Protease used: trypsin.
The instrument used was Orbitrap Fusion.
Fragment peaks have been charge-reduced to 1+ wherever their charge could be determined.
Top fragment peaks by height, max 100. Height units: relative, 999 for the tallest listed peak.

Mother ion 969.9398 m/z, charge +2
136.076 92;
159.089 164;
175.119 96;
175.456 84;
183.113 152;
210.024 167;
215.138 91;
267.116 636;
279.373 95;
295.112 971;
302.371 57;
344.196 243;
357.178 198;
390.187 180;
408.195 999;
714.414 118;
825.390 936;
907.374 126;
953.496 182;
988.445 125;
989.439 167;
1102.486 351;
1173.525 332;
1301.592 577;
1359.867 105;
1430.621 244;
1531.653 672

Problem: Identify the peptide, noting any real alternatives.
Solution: M(ox)FITEGAANYPSMTAYR [almost certain]

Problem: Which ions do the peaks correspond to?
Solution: imm Y (136.076) | y1 (175.119) | int(IT) (215.138) | a2 (267.116) | b2 (295.112) | b3-CH4SO (344.196) | b3-H2O (390.187) | b3 (408.195) | y7 (825.390) | y8 (988.445) | y9 (1102.486) | y10 (1173.525) | y12 (1301.592) | y13 (1430.621)